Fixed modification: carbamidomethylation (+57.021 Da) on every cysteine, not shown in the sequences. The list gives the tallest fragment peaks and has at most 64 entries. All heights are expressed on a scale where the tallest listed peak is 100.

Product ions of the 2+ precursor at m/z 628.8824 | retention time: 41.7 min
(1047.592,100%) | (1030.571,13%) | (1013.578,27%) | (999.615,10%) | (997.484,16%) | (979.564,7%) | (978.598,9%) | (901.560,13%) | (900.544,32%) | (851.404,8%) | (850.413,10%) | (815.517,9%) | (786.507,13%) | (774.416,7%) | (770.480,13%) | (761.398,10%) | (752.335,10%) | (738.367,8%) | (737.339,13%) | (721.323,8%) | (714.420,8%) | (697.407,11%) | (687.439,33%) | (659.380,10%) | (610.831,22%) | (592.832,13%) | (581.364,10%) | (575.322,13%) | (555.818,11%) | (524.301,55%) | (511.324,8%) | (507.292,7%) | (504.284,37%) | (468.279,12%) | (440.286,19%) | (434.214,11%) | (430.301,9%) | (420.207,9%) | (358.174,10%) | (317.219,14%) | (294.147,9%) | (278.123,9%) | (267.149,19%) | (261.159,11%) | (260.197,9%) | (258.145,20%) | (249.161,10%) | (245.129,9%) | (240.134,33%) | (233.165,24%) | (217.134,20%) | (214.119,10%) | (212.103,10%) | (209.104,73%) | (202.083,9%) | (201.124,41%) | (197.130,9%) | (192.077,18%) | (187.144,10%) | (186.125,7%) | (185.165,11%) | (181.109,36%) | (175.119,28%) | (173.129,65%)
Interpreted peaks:
m/z 260.197: y2 +LK
m/z 317.219: y3 +G
m/z 430.301: y4 +I
m/z 687.439: y7 +GSI
m/z 786.507: y8 +V
m/z 900.544: y9 +N
m/z 999.615: y10 +V
m/z 258.145: b3 +GSI
m/z 240.134: b3-H2O
m/z 979.564: b11-H2O
Peptide call: GSIVNVGSIIGLK - very high
Molecular formula: C56H101N15O17
Theoretical neutral mass: 1255.7500 Da
Mass error: +0.2 ppm
Backbone bonds with an ion: 7 of 12
Neutral mass: 1255.750 Da

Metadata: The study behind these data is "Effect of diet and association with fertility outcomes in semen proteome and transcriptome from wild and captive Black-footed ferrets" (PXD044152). The sample was obtained from Mustela nigripes. Semen from wild and captive black-footed ferrets kept on different diets (wild prairie dog diet, control horsemeat diet, vitamin E supplemented diet, carcass diet) was profiled by proteomics and transcriptomics to explore links between diet, captivity and fertility. For proteomics, semen from animals of the same diet group was pooled because protein amounts were small. Recorded for this sample: material: semen (pooled by diet group); method: C18 nanoLC 60 min, Orbitrap Exploris 480, data-dependent acquisition. The peptides result from digestion with trypsin.